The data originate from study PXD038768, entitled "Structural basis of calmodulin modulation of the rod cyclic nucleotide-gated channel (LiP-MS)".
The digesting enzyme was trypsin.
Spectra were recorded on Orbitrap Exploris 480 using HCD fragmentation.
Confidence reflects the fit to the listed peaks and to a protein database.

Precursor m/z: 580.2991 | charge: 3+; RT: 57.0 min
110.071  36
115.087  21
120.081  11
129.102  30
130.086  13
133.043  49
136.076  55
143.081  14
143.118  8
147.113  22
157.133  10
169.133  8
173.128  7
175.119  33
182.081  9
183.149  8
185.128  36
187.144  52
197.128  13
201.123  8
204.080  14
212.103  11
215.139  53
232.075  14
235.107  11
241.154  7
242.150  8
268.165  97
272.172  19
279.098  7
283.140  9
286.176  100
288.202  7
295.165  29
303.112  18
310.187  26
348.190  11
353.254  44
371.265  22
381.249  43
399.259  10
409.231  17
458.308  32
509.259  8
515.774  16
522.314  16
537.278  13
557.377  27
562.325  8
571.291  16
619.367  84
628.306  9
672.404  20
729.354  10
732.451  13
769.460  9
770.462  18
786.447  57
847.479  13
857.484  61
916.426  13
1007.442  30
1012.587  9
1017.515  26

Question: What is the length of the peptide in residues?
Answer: 14 residues long.

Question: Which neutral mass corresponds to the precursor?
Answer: Take the m/z, subtract 1.00728, multiply what remains by 3, and you get 1737.875 Da.

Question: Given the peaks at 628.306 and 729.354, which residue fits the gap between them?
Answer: Observed difference: 101.048. Matching residue: threonine (T). Residue mass: 101.048.

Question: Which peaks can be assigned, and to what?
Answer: 175.12: y1; 272.17: y2; 409.23: y3; 522.31: y4; 619.37: y5; 310.19: y5^2+; 732.45: y6; 847.48: y7; 628.31: b5; 729.35: b6; 1007.44: b8; 120.08: b2-18^2+; 110.07: imm(H); 136.08: imm(Y)

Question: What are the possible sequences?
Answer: KQQNETYDLPLHPR
How sure: firm

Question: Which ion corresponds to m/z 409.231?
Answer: What appears at m/z 409.231 is y3, namely the last 3 residues (HPR), charge 1+.

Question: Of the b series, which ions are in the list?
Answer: b5, b6 and b8.

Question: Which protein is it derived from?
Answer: Retinal-specific phospholipid-transporting ATPase ABCA4 (ABCA4, F1MWM0), residues 2248 to 2261.